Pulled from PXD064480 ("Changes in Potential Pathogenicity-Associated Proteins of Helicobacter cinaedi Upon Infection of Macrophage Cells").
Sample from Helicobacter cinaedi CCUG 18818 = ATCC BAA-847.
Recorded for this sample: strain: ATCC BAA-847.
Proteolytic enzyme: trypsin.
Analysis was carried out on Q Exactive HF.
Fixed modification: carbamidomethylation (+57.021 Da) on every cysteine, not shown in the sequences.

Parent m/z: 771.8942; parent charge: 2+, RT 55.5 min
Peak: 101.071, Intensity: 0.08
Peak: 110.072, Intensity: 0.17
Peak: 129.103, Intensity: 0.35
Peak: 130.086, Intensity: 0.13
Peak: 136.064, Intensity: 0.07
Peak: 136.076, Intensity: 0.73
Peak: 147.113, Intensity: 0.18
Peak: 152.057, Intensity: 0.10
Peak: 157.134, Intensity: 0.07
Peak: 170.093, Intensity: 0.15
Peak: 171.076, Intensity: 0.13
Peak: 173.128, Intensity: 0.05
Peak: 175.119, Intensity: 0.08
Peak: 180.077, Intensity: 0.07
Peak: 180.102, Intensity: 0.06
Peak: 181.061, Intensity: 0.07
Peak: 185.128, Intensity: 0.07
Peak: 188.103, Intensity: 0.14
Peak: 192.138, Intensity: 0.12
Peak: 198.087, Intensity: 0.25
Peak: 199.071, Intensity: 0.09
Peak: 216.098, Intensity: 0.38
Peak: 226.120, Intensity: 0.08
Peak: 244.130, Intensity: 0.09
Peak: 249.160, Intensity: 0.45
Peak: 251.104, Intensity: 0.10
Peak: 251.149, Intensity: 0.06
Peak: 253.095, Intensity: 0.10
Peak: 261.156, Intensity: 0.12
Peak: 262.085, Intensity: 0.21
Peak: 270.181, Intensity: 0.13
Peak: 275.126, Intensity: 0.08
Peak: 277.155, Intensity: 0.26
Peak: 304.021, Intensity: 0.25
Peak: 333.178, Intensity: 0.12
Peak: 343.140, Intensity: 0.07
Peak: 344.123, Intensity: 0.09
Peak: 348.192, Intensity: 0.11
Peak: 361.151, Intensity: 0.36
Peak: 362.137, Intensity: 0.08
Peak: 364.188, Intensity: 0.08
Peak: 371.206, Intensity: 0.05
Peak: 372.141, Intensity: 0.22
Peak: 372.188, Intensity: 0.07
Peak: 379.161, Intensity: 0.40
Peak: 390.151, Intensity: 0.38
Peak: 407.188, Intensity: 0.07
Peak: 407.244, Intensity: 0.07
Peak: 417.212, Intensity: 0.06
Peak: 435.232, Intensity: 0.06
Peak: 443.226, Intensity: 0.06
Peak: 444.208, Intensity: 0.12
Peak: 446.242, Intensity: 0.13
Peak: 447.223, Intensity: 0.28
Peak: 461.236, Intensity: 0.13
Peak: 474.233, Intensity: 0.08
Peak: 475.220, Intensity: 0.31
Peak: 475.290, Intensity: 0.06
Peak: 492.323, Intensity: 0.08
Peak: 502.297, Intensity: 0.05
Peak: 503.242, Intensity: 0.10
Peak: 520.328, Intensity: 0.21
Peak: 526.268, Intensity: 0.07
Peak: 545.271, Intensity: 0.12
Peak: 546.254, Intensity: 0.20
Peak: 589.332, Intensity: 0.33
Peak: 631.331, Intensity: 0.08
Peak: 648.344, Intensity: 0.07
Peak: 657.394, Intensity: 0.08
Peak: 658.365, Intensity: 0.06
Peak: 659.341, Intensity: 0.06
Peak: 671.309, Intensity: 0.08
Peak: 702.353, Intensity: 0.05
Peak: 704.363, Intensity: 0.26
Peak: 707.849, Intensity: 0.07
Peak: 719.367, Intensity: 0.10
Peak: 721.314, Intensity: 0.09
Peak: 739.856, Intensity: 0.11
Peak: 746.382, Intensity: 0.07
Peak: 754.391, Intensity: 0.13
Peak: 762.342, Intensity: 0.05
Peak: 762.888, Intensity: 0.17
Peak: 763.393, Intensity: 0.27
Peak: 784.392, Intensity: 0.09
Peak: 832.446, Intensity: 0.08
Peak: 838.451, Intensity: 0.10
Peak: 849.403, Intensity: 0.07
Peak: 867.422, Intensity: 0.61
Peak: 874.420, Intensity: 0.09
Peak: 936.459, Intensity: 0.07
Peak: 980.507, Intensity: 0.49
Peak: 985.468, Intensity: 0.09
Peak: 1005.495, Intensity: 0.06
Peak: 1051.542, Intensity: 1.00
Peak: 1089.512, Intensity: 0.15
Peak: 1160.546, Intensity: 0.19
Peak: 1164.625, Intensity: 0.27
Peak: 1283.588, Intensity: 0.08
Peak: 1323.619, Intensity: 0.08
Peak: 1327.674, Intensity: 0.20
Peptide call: QSYIALYDKQGEK
Est. probability: 99%
Chemical formula: C69H107N17O23; Monoisotopic mass: 1541.7726 Da; Bonds covered: 10 of 12; Precursor neutral mass: 1541.774 Da
Fragment annotation:
101.07	a1
129.10	y1-H2O
130.09	y1-NH3
136.08	Imm-Y
147.11	y1
157.13	internal IA-CO
185.13	internal IA
188.10	a2
198.09	b2-H2O
199.07	b2-NH3
216.10	b2
244.13	internal DK
249.16	internal YI-CO
251.10	internal SY
277.16	internal YI
333.18	y3
348.19	internal YIA
361.15	b3-H2O
362.14	b3-NH3
364.19	internal SYI
372.19	internal DKQ
379.16	b3
443.23	y4-H2O
444.21	y4-NH3
461.24	y4
474.23	b4-H2O
475.22	b4-NH3
545.27	b5-H2O
546.25	b5-NH3
589.33	y5
659.34	b6-NH3
704.36	y6
762.89	parent-H2O 2+
763.39	parent-H2O 2+ iso1
867.42	y7
980.51	y8
1051.54	y9
1164.63	y10